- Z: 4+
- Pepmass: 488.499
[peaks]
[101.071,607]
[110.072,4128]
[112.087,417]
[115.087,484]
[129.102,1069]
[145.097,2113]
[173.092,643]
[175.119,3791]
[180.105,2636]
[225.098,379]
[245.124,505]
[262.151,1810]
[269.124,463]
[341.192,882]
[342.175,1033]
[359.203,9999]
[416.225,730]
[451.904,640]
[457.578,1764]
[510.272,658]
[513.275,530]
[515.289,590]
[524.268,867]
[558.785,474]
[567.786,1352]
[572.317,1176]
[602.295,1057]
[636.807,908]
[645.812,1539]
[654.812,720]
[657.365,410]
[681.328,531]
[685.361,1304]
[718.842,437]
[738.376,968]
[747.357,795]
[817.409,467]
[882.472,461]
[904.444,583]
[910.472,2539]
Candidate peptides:
  TASRPTAPQHSSSAGGVPSR | 0.99
Chemical formula: C79H131N29O29 | Bonds covered: 14 of 19 | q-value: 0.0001 | Protein: LsmAD domain-containing protein (NCU05400, Q1K8R9) | Residues: 558-577 | Species: Neurospora crassa | Measured neutral mass: 1949.967 Da | Residues whose order the peaks leave open: T1-A2, S3-R4, T6-A7, P8-Q9
Peak labels: 101.071 is immonium Q, 110.072 is immonium H, 112.087 is immonium R-NH3, 145.097 is a2, 173.092 is b2, 175.119 is y1, 180.105 is y3 2+, 225.098 is internal HS, 245.124 is y2-NH3, 262.151 is y2, 341.192 is y3-H2O, 342.175 is y3-NH3, 359.203 is y3, 416.225 is b4, 513.275 is b5, 515.289 is y5, 524.268 is b10 2+, 558.785 is b11-H2O 2+, 567.786 is b11 2+, 572.317 is y6, 602.295 is b12-H2O 2+, 645.812 is b13-H2O 2+, 654.812 is b13 2+, 657.365 is a7, 681.328 is b14-H2O 2+, 685.361 is b7, 718.842 is b15 2+, 747.357 is b16 2+, 817.409 is y9, 882.472 is a9, 904.444 is y10, 910.472 is b9

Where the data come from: Species sampled: Neurospora crassa. Conditions of this sample: strain: FGSC 2489; genotype: wild type; medium: Vogel's salts, pre-grown on 2% sucrose; treatment: glucomannodextrins; dose: 2 mM; time: 2 minute. Protease used: trypsin. Instrument | Q Exactive.